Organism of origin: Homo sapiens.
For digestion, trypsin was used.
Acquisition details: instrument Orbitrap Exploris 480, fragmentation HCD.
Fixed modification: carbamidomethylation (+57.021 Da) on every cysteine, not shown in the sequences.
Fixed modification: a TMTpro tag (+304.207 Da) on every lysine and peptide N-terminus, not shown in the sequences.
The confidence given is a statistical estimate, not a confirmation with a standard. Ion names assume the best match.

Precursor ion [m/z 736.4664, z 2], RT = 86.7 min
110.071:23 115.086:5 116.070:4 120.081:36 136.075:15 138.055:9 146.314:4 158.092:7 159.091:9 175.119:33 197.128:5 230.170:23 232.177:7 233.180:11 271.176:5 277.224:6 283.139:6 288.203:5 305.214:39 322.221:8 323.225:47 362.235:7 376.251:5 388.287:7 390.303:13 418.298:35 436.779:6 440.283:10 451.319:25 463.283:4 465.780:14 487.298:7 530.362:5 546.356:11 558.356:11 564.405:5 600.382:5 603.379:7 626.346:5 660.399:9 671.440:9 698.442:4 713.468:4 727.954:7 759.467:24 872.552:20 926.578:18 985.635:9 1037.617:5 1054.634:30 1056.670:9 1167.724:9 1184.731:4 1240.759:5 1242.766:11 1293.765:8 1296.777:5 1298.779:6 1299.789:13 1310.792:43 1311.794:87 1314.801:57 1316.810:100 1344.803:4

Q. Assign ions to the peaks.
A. 175.119 = y1 +R | 288.203 = y2 +I | 487.298 = y4 +AQ | 600.382 = y5 +L | 713.468 = y6 +L | 926.578 = y9 +GGV | 1054.634 = y10 +Q | 418.298 = b1 +L | 546.356 = b2 +Q | 603.379 = b3 +G | 660.399 = b4 +G | 759.467 = b5 +V | 872.552 = b6 +L | 985.635 = b7 +L | 1056.670 = b8 +A | 1184.731 = b9 +Q | 158.092 = y1-NH3 | 271.176 = y2-NH3 | 1037.617 = y10-NH3 | 390.303 = a1 | 727.954 = prec-NH3²⁺ | 305.214 = cleaved tag

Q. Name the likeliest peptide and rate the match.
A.
1. LQGGVLLAQIR 99%

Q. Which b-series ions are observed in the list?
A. b1, b2, b3, b4, b5, b6, b7, b8 and b9.

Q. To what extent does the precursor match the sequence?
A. m/z (calc) = 736.4676; error = -1.7 ppm.

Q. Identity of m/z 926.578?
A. What appears at m/z 926.578 is y9, namely the last 9 residues (GGVLLAQIR), charge 1+.